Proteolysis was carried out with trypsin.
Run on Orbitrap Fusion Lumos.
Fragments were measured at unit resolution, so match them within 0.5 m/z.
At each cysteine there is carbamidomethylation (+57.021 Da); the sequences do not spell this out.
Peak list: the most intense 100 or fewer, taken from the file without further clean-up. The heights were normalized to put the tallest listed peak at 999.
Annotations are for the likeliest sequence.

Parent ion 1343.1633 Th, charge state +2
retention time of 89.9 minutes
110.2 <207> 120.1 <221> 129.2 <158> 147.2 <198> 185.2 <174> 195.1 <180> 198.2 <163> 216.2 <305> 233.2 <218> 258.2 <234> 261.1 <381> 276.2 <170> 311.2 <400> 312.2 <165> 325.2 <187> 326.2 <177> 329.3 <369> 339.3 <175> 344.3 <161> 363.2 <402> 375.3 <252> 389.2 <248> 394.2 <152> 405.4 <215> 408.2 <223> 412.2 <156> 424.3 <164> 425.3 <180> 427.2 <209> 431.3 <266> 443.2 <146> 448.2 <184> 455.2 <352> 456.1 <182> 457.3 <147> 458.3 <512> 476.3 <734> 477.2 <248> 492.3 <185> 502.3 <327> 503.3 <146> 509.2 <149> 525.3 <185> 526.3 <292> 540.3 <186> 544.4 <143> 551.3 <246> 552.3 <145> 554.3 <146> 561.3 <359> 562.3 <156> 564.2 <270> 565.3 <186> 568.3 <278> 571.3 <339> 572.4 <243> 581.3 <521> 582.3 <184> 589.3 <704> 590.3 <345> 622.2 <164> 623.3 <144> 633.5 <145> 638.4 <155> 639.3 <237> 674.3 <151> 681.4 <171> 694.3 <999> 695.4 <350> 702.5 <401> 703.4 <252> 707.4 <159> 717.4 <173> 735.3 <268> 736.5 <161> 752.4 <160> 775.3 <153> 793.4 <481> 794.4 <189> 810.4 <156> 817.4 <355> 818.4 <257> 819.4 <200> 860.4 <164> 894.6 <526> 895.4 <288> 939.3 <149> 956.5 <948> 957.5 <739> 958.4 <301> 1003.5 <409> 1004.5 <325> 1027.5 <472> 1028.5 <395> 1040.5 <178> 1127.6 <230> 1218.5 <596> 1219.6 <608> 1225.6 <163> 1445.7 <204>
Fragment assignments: 147.2 -> y1 +K; 276.2 -> y2 +E; 363.2 -> y3 +S; 581.3 -> y4 +W(+31.99); 694.3 -> y5 +L; 793.4 -> y6 +V; 894.6 -> y7 +T; 1218.5 -> y10 +PNI; 674.3 -> y11^2 +E; 261.1 -> b2 +FL; 375.3 -> b3 +N; 476.3 -> b4 +T; 589.3 -> b5 +L; 752.4 -> b6 +Y; 129.2 -> y1-H2O; 564.2 -> y4-NH3; 458.3 -> b4-H2O; 571.3 -> b5-H2O; 735.3 -> b6-NH3; 1040.5 -> b9-NH3; 233.2 -> a2; 448.2 -> a4; 561.3 -> a5; 477.2 -> b4 13C; 582.3 -> y4 13C; 590.3 -> b5 13C; 695.4 -> y5 13C; 736.5 -> b6-NH3 13C; 794.4 -> y6 13C; 895.4 -> y7 13C
Best match: FLNTLYTM(+15.99)GPSPEPNITVLW(+31.99)SEK (confidence 90%)
Chemical formula: C122H185N27O39S | Calculated monoisotopic mass: 2684.3044 Da | Precursor error: +2.9 ppm | Intensity explained: 38% | Backbone bonds with an ion: 14 of 22 | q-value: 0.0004